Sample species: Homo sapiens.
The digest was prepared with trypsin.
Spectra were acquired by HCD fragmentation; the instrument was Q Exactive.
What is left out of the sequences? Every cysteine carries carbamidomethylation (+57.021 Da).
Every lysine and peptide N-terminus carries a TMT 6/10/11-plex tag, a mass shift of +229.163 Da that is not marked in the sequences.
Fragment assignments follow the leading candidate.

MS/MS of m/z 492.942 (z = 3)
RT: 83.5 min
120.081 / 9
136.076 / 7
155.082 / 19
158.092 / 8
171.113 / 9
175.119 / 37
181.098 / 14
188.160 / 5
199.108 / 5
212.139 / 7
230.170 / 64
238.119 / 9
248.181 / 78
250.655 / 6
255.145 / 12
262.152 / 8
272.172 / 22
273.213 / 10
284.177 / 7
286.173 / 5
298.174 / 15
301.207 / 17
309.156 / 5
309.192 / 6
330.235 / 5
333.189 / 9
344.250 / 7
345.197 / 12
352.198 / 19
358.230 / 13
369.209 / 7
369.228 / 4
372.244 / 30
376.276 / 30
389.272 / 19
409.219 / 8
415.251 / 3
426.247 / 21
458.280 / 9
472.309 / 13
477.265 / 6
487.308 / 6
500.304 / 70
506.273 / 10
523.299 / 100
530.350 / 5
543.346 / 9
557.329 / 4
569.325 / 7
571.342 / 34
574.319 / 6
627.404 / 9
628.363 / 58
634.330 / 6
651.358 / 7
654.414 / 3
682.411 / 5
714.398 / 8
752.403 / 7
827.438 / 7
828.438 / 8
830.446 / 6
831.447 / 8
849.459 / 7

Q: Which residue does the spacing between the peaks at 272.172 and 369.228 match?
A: A residue mass of 97.053, that of proline (P), matches the observed gap of 97.056.

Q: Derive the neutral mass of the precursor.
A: It is 1475.804 Da, since (m/z − 1.00728) × 3 gives that value.

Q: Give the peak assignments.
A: {"155.082": "int(GP)", "158.092": "y1-NH3", "171.113": "int(PT-CO)", "175.119": "y1", "181.098": "int(PT-H2O)", "199.108": "int(PT)", "230.170": "intact tag", "255.145": "y2-NH3", "262.152": "y5++", "272.172": "y2", "273.213": "a1", "301.207": "b1", "344.250": "a2", "352.198": "y3-NH3", "369.228": "y3", "372.244": "b2", "409.219": "y4-NH3", "426.247": "y4", "472.309": "a3", "500.304": "b3", "506.273": "y5-NH3", "523.299": "y5", "543.346": "a4", "571.342": "b4", "628.363": "b5", "634.330": "y6-NH3", "651.358": "y6", "752.403": "y7", "831.447": "y8-H2O", "849.459": "y8"}

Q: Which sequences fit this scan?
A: AAQAGPTQPGPPR
Match probability: 99%

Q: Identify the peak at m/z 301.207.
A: The ion b1 gives the peak at m/z 301.207; it corresponds to the first residue (A), charge 1+.

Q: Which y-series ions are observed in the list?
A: y1, y2, y3, y4, y5, y6, y7 and y8.

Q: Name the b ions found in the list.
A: b1, b2, b3, b4 and b5.